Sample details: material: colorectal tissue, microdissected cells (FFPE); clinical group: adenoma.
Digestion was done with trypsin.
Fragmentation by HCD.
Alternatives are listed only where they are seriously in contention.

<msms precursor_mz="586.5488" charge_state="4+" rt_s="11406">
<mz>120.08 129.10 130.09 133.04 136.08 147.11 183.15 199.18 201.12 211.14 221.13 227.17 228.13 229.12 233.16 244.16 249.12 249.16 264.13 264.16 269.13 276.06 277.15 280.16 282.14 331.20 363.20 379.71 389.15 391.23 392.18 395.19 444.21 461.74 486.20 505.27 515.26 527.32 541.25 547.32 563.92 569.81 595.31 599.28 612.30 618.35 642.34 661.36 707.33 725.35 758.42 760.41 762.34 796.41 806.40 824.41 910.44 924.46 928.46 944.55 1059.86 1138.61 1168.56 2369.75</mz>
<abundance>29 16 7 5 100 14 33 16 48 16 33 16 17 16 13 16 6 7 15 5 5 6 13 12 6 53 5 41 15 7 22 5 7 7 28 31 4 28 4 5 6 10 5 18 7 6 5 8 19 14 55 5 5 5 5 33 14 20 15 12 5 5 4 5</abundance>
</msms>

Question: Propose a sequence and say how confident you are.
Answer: VQTDPPSVPIC(cam)DLYPNGVFPK (secure, 99%)

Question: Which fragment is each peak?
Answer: 120.08 (imm. F) | 129.10 (y1-H2O+) | 130.09 (y1-NH3+) | 133.04 (imm. C(cam)) | 136.08 (imm. Y) | 147.11 (y1+) | 228.13 (b2+) | 244.16 (y2+) | 264.13 (internal-PPS-H2O) | 269.13 (internal-PNG) | 282.14 (internal-PPS) | 379.71 (y7++) | 389.15 (internal-IC(cam)D) | 391.23 (y3+) | 392.18 (internal-DLY) | 444.21 (b4+) | 486.20 (internal-PIC(cam)D) | 515.26 (internal-PNGVF) | 541.25 (b5+) | 547.32 (y5+) | 599.28 (internal-PIC(cam)DL) | 661.36 (y6+) | 707.33 (b7-H2O+) | 725.35 (b7+) | 758.42 (y7+) | 806.40 (b8-H2O+) | 824.41 (b8+)